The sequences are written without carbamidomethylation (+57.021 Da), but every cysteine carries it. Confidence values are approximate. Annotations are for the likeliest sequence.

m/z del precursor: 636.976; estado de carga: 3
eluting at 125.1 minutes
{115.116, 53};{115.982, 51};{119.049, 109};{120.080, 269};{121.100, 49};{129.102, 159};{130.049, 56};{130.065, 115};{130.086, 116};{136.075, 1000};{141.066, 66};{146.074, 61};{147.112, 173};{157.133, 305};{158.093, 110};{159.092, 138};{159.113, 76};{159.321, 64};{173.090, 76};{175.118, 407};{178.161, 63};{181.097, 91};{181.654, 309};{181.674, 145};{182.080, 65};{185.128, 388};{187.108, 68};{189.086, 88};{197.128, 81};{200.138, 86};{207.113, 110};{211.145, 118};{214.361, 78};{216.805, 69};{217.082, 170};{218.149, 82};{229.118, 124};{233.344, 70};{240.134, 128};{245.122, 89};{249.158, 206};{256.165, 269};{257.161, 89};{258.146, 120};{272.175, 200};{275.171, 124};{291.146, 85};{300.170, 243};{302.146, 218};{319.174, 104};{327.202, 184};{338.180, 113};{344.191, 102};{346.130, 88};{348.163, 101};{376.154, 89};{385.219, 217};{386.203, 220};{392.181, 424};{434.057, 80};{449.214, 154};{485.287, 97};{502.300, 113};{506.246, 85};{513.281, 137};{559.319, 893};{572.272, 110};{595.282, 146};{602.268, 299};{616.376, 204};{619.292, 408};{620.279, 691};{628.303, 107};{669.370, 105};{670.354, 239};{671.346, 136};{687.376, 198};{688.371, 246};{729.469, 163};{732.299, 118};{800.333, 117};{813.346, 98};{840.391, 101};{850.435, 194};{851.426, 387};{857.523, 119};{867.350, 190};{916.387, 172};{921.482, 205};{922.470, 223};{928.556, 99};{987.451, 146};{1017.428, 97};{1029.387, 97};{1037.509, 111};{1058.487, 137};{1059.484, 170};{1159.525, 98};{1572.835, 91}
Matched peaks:
147.112 → y1 +K
275.171 → y2 +Q
502.300 → y4 +VQ
559.319 → y5 +G
687.376 → y6 +Q
344.191 → y6^2+
850.435 → y7 +Y
921.482 → y8 +A
185.128 → b2 +LA
256.165 → b3 +A
327.202 → b4 +A
513.281 → b5 +W
987.451 → b11
1058.487 → b12 +A
129.102 → y1-H2O
130.086 → y1-NH3
257.161 → y2-H2O
258.146 → y2-NH3
385.219 → y3-H2O
386.203 → y3-NH3
670.354 → y6-NH3
840.391 → b10-H2O
157.133 → a2
485.287 → a5
136.075 → imm. Y
159.092 → imm. W
1059.484 → b12 isotope
Leading candidate: LAAAWGGSGSEAYQGVQQK isolated at M+1, 70%
Neutral mass: 1907.906 Da (M+1 peak)

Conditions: The biological source of the sample is Mycobacterium tuberculosis H37Rv. The protease used was trypsin. The mass spectrometer used for acquisition was Orbitrap Eclipse.